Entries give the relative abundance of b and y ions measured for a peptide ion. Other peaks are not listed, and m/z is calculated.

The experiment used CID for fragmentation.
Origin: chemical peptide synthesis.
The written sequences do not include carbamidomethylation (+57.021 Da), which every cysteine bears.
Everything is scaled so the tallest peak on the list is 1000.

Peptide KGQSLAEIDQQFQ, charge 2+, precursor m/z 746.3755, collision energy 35
moz=294.145; y=320; ann=y2+
moz=314.182; y=30; ann=b3+
moz=357.693; y=20; ann=b7++
moz=401.214; y=30; ann=b4+
moz=422.203; y=90; ann=y3+
moz=471.748; y=20; ann=b9++
moz=514.298; y=200; ann=b5+
moz=535.777; y=40; ann=b10++
moz=550.262; y=110; ann=y4+
moz=585.336; y=360; ann=b6+
moz=599.807; y=230; ann=b11++
moz=665.289; y=470; ann=y5+
moz=673.341; y=750; ann=b12++
moz=714.378; y=640; ann=b7+
moz=778.373; y=250; ann=y6+
moz=827.462; y=1000; ann=b8+
moz=907.416; y=240; ann=y7+
moz=942.489; y=360; ann=b9+
moz=978.453; y=190; ann=y8+
moz=1070.548; y=320; ann=b10+
moz=1091.537; y=50; ann=y9+
moz=1178.569; y=50; ann=y10+
moz=1198.606; y=810; ann=b11+
moz=1306.627; y=10; ann=y11+
moz=1345.675; y=660; ann=b12+

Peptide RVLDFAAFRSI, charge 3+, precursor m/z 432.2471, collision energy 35
moz=219.134; y=40; ann=y2+
moz=261.655; y=130; ann=y4++
moz=297.174; y=670; ann=y5++
moz=316.182; y=50; ann=b5++
moz=332.692; y=210; ann=y6++
moz=351.700; y=1000; ann=b6++
moz=375.235; y=190; ann=y3+
moz=387.219; y=700; ann=b7++
moz=406.227; y=50; ann=y7++
moz=460.753; y=70; ann=b8++
moz=484.288; y=90; ann=b4+
moz=522.303; y=920; ann=y4+
moz=538.804; y=140; ann=b9++
moz=582.320; y=140; ann=b10++
moz=593.341; y=820; ann=y5+
moz=631.356; y=570; ann=b5+
moz=664.378; y=50; ann=y6+
moz=702.393; y=430; ann=b6+
moz=773.430; y=70; ann=b7+

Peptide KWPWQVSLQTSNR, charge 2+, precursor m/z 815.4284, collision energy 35
moz=315.182; y=70; ann=b2+
moz=376.194; y=12; ann=y3+
moz=412.234; y=93; ann=b3+
moz=413.224; y=35; ann=b6++
moz=456.740; y=23; ann=b7++
moz=477.242; y=58; ann=y4+
moz=513.282; y=116; ann=b8++
moz=516.775; y=23; ann=y9++
moz=577.311; y=12; ann=b9++
moz=598.314; y=47; ann=b4+
moz=605.300; y=105; ann=y5+
moz=609.815; y=23; ann=y10++
moz=627.835; y=81; ann=b10++
moz=658.341; y=302; ann=y11++
moz=671.351; y=35; ann=b11++
moz=718.384; y=81; ann=y6+
moz=726.372; y=70; ann=b5+
moz=728.373; y=47; ann=b12++
moz=751.381; y=1000; ann=y12++
moz=805.416; y=558; ann=y7+
moz=825.441; y=35; ann=b6+
moz=904.485; y=198; ann=y8+
moz=912.473; y=23; ann=b7+
moz=1025.557; y=47; ann=b8+
moz=1032.543; y=174; ann=y9+
moz=1153.615; y=35; ann=b9+
moz=1218.623; y=93; ann=y10+
moz=1315.675; y=942; ann=y11+
moz=1455.738; y=23; ann=b12+
moz=1501.755; y=23; ann=y12+

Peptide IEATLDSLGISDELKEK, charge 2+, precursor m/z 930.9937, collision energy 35
moz=276.155; y=20; ann=y2+
moz=314.171; y=50; ann=b3+
moz=404.250; y=80; ann=y3+
moz=415.219; y=50; ann=b4+
moz=509.774; y=20; ann=y9++
moz=517.334; y=90; ann=y4+
moz=528.303; y=50; ann=b5+
moz=609.832; y=30; ann=y11++
moz=643.330; y=90; ann=b6+
moz=646.377; y=210; ann=y5+
moz=667.346; y=30; ann=y12++
moz=723.888; y=50; ann=y13++
moz=730.362; y=50; ann=b7+
moz=761.404; y=110; ann=y6+
moz=774.412; y=140; ann=y14++
moz=809.930; y=560; ann=y15++
moz=843.446; y=80; ann=b8+
moz=848.436; y=710; ann=y7+
moz=857.941; y=40; ann=b16++
moz=874.452; y=100; ann=y16++
moz=900.467; y=110; ann=b9+
moz=961.520; y=190; ann=y8+
moz=1013.551; y=80; ann=b10+
moz=1018.542; y=1000; ann=y9+
moz=1100.583; y=40; ann=b11+
moz=1131.626; y=210; ann=y10+
moz=1215.610; y=50; ann=b12+
moz=1218.658; y=660; ann=y11+
moz=1333.685; y=470; ann=y12+
moz=1344.653; y=50; ann=b13+
moz=1446.769; y=160; ann=y13+
moz=1457.737; y=30; ann=b14+
moz=1547.816; y=30; ann=y14+
moz=1585.832; y=30; ann=b15+
moz=1618.853; y=40; ann=y15+
moz=1714.875; y=60; ann=b16+

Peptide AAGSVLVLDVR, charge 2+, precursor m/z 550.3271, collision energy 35
moz=175.119; y=20; ann=y1+
moz=274.187; y=265; ann=y2+
moz=287.135; y=61; ann=b4+
moz=386.203; y=184; ann=b5+
moz=389.214; y=388; ann=y3+
moz=407.263; y=20; ann=y7++
moz=450.779; y=41; ann=y8++
moz=479.290; y=82; ann=y9++
moz=499.287; y=245; ann=b6+
moz=502.298; y=877; ann=y4+
moz=514.809; y=82; ann=y10++
moz=598.356; y=245; ann=b7+
moz=601.367; y=592; ann=y5+
moz=711.440; y=224; ann=b8+
moz=714.451; y=1000; ann=y6+
moz=813.519; y=224; ann=y7+
moz=826.467; y=163; ann=b9+
moz=900.551; y=41; ann=y8+
moz=925.535; y=41; ann=b10+
moz=957.573; y=143; ann=y9+

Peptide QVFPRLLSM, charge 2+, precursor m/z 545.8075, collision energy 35
moz=228.134; y=189; ann=b2+
moz=237.090; y=722; ann=y2+
moz=350.174; y=100; ann=y3+
moz=358.710; y=344; ann=y6++
moz=371.224; y=11; ann=b6++
moz=375.203; y=211; ann=b3+
moz=427.766; y=111; ann=b7++
moz=432.244; y=322; ann=y7++
moz=463.258; y=167; ann=y4+
moz=471.282; y=200; ann=b8++
moz=472.255; y=133; ann=b4+
moz=481.778; y=122; ann=y8++
moz=619.360; y=100; ann=y5+
moz=628.357; y=22; ann=b5+
moz=716.412; y=1000; ann=y6+
moz=741.441; y=33; ann=b6+
moz=854.525; y=178; ann=b7+
moz=863.481; y=755; ann=y7+
moz=941.557; y=67; ann=b8+
moz=962.549; y=11; ann=y8+